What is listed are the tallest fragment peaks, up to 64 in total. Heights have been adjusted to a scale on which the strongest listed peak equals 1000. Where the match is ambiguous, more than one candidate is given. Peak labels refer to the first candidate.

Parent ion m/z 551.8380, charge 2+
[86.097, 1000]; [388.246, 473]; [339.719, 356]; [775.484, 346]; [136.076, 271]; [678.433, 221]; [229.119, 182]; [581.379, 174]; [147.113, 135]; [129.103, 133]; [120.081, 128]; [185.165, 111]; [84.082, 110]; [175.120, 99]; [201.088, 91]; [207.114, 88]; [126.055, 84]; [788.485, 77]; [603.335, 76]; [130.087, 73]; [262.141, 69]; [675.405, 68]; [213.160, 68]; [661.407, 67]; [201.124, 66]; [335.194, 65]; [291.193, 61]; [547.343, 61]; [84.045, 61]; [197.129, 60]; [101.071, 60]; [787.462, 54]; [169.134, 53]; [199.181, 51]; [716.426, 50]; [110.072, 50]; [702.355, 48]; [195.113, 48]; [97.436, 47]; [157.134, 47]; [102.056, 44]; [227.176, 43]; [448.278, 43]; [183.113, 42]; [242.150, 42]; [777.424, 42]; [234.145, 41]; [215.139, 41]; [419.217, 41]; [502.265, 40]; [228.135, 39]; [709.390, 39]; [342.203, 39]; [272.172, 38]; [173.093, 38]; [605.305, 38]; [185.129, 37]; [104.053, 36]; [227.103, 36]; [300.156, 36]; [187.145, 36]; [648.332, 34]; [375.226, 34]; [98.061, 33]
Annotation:
ion	m/z
immonium L/I	86.097
internal VP-CO	169.134
y1	175.120
internal LV-CO	185.165
internal PP	195.113
internal VP	197.129
a2	201.124
internal LV	213.160
b2	229.119
y2	272.172
y5^2	291.193
y6^2	339.719
y7^2	388.246
y5	581.379
y6-NH3	661.407
y6	678.433
y7	775.484
Peptide: LDVPPPLVPR (confidence 99%)
Elemental formula: C52H87N13O13 | Precursor error: +6.2 ppm | Matched intensity: 54% | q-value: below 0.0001 | From protein: Mediator of DNA damage checkpoint protein 1 (Mdc1, Q5PSV9) | Location: 133-142 | Protein's organism: Mus musculus | Precursor neutral mass: 1101.661 Da

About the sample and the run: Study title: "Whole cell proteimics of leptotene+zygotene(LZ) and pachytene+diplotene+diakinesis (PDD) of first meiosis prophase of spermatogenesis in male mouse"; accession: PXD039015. Organism of origin: Mus musculus. Proteolysis was carried out with trypsin. Mass spectrometer Q Exactive Plus, fragmentation HCD.